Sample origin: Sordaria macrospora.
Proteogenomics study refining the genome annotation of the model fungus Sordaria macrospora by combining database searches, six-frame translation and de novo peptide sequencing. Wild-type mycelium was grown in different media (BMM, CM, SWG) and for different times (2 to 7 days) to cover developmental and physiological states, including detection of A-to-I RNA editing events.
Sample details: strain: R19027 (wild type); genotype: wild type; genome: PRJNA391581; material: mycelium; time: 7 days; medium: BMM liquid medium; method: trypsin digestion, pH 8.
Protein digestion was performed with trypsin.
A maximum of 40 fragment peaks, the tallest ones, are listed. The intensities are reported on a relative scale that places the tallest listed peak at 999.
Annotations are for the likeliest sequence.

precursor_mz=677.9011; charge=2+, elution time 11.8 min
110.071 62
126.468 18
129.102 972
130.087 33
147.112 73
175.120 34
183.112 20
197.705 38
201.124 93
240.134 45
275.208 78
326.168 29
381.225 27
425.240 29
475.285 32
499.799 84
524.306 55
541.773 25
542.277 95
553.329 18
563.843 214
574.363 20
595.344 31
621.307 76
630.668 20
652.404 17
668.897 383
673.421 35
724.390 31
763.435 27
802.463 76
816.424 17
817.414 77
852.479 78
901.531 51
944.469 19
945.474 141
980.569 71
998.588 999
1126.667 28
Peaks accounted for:
129.102 → y1-H2O
130.087 → y1-NH3
147.112 → y1
201.124 → a2
275.208 → y2
326.168 → int PVE
425.240 → int PVEV
475.285 → y4
499.799 → y9++
524.306 → int PVEVV
553.329 → b5
563.843 → y10++
574.363 → y5
595.344 → int PVEVVA
668.897 → p-H2O++
673.421 → y6
763.435 → b7-H2O
802.463 → y7
901.531 → y8
980.569 → y9-H2O
998.588 → y9
1126.667 → y10
Candidate sequences:
- EVKPVEVVAEKK, 0.99
Modifications: none
Monoisotopic mass: 1353.7868 Da
Precursor mass error: +0.6 ppm
Share of listed intensity explained: 80%
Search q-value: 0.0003
Observed mass: 1353.788 Da